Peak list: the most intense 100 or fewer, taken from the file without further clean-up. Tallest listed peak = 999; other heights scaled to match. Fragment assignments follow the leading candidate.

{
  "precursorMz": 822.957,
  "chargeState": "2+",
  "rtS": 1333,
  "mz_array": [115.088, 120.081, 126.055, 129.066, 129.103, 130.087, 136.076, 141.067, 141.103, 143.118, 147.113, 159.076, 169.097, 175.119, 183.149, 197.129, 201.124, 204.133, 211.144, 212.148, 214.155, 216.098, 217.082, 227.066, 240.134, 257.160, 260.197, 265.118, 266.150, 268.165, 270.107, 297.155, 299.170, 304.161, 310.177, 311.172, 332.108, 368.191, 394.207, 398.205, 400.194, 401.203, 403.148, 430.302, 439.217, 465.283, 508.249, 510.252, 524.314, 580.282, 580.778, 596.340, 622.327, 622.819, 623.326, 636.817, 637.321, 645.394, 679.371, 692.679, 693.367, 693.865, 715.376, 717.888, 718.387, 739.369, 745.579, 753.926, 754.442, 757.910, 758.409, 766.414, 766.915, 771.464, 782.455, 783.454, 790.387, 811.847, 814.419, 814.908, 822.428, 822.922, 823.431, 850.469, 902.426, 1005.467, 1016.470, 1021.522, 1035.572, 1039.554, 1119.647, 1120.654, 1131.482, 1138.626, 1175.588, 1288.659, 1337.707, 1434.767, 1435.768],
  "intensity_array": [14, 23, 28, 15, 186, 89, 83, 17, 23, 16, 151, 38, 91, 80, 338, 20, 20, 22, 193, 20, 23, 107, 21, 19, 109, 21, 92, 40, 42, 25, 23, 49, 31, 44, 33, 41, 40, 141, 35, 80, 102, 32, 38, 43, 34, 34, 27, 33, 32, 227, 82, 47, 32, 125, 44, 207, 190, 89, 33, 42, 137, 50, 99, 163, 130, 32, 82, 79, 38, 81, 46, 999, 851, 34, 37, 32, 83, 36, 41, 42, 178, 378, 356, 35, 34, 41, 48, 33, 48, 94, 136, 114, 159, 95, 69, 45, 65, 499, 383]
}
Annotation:
- 147.113: y1
- 260.197: y2
- 430.302: y4
- 645.394: y6
- 782.455: y7
- 1039.554: y9
- 1138.626: y10
- 1337.707: y12
- 1434.767: y13
- 717.888: y13^2+
- 766.414: y14^2+
- 211.144: b2
- 636.817: b12^2+
- 693.367: b13^2+
- 129.103: y1-H2O
- 130.087: y1-NH3
- 183.149: a2
- 141.103: int. PA-CO
- 169.097: int. PA
- 216.098: int. SQ
- 266.150: int. PPA
- 297.155: int. PAQ
- 299.170: int. AQV
- 394.207: int. PPAQ
- 212.148: b2 iso1
- 637.321: b12^2+ iso1
- 693.865: b13^2+ iso1
- 718.387: y13^2+ iso1
- 766.915: y14^2+ iso1
- 783.454: y7 iso1
- 1435.768: y13 iso1
Peptide: LPPAQVEQHSQGILK
Reliability: almost certain, 99%
Other candidates: none
Modified residues: none | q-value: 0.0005 | Order not fixed by the main ion series: A4-Q5, E7-Q8, S10-Q11

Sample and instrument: Peptides were produced with trypsin as the protease. Recorded on Q Exactive.